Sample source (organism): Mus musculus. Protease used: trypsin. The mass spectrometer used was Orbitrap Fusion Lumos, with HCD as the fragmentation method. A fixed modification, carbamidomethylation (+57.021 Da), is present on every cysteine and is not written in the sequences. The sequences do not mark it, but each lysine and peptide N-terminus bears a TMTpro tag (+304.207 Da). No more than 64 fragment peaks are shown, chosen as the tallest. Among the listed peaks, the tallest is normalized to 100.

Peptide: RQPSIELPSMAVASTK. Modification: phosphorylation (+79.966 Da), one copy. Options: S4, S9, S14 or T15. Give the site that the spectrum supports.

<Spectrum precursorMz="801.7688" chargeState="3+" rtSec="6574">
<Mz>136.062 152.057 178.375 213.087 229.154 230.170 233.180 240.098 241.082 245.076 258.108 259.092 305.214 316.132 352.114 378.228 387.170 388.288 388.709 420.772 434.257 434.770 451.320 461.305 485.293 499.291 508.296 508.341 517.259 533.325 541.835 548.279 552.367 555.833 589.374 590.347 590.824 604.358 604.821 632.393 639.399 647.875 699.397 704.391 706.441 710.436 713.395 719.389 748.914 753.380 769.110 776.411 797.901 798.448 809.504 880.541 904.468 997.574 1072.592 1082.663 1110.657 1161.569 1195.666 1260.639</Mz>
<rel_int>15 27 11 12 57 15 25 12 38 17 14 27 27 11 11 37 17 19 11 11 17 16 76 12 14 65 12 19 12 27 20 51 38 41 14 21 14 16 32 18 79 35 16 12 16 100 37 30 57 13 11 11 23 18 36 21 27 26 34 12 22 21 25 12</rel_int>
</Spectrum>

On the basis of b6 2+ at 548.279, b7 2+ at 604.821 and y9 at 1195.666, the site that fits is S4, not S9. Judged by b6 2+ at 548.279, y3 at 639.399 and y4 at 710.436, the fit is to S4 and not to S14. b6 2+ at 548.279, y3 at 639.399 and y4 at 710.436: consistent with S4, not with T15. The modification is placed on S4, which gives RQPS(ph)IELPSMAVASTK.

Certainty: firm
Assigned peaks: 451.32 = y1 +K, 552.37 = y2 +T, 639.40 = y3 +S, 710.44 = y4 +A, 809.50 = y5 +V, 880.54 = y6 +A, 1195.67 = y9 +PSM, 589.37 = b2 +RQ, 548.28 = b6 2+, 604.82 = b7 2+ +L, 797.90 = b11 2+, 378.23 = b4-H3PO4 2+, 434.77 = b5-H3PO4 2+, 997.57 = b6-H3PO4, 499.29 = b6-H3PO4 2+, 1110.66 = b7-H3PO4, 555.83 = b7-H3PO4 2+, 604.36 = b8-H3PO4 2+, 647.88 = b9-H3PO4 2+, 713.40 = b10-H3PO4 2+, 753.38 = b10-H2O 2+, 748.91 = b11-H3PO4 2+, 798.45 = b12-H3PO4 2+, 769.11 = parent-H3PO4 3+, 316.13 = PSM internal, 387.17 = PSMA internal, 305.21 = cleaved tag